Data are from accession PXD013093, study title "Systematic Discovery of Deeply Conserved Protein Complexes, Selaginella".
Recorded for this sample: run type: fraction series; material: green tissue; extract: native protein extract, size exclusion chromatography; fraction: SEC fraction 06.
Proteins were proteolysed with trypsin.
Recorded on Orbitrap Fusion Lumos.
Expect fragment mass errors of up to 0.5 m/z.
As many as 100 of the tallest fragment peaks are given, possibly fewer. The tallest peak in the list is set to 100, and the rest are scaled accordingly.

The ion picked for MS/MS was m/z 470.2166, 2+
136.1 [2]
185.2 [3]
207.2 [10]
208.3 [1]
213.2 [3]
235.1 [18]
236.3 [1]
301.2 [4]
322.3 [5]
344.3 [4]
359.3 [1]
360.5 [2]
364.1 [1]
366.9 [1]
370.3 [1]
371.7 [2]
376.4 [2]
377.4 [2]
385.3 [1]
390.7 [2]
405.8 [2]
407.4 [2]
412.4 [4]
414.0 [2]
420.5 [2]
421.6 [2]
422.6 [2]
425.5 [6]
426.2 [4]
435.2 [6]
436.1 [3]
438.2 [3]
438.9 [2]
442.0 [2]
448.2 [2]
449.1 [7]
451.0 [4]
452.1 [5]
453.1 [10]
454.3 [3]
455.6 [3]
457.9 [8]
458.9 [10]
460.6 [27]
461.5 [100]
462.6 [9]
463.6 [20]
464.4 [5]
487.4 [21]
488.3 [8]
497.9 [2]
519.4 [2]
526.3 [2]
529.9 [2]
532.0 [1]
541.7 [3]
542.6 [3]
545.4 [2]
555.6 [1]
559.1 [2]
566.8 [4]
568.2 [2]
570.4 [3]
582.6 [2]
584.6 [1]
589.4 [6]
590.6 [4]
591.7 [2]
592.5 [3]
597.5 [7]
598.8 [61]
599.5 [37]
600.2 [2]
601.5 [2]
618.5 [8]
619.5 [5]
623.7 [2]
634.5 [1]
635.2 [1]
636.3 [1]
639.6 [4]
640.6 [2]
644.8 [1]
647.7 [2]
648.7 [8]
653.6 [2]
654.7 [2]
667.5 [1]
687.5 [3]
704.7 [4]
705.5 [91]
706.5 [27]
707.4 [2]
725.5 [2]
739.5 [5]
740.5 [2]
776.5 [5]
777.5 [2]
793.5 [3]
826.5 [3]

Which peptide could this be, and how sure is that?
1) YASMPQDK | confident, 99%

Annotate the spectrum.
* 487.4 = y4
* 618.5 = y5
* 705.5 = y6
* 235.1 = b2
* 322.3 = b3
* 453.1 = b4
* 793.5 = b7
* 687.5 = y6-H2O
* 435.2 = b4-H2O
* 207.2 = a2
* 461.5 = parent-H2O²⁺
* 488.3 = y4 isotope
* 706.5 = y6 isotope

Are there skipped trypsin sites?
None.

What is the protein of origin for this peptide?
Tyrosinase copper-binding domain-containing protein (SELMODRAFT_116300, D8SFY9), residues 417 to 424 (other genes whose proteins hold it: 5).